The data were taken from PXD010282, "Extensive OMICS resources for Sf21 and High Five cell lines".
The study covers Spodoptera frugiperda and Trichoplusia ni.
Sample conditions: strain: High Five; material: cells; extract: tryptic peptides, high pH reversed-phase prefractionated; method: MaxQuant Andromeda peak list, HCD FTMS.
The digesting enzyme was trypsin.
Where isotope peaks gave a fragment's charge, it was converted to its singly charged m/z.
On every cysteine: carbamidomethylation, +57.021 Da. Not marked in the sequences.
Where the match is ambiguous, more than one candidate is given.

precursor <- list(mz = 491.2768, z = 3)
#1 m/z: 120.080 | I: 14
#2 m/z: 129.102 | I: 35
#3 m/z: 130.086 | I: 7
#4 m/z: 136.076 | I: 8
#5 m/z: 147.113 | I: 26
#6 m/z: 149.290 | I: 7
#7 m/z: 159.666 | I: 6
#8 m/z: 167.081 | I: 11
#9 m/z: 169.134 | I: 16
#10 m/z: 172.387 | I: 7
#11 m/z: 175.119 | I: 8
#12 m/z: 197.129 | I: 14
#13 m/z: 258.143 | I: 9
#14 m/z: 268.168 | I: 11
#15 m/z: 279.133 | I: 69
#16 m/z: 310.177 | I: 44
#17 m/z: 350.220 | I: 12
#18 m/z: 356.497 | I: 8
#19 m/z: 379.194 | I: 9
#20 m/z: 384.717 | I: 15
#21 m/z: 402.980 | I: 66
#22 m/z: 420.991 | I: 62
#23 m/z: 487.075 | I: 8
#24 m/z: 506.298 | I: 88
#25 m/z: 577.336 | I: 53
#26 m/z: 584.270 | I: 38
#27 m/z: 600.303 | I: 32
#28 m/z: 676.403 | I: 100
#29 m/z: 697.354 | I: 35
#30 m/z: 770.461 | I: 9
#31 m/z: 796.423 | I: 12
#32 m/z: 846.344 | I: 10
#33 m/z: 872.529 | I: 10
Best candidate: LDKNEPVVAPVYK, 0.99
Calculated monoisotopic mass: 1470.8082 Da; Mass error: +0.2 ppm; Intensity explained: 57%; Bonds covered: 7 of 12; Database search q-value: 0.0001; Protein: Protein piccolo-like (LOC113493897, A0A7E5VHF1); Location: 808-820; Protein's organism: Trichoplusia ni; Measured neutral mass: 1470.809 Da; Stretches of unproven order: L1-E5, P10-V11
Interpreted peaks:
y1	147.113
y2	310.177
y4	506.298
y5	577.336
y6	676.403
y8	872.529
b5	600.303
b6	697.354
b7	796.423
y1-H2O	129.102
y1-NH3	130.086
int(PV-CO)	169.134
int(PV)	197.129
int(VAP)	268.168
imm(Y)	136.076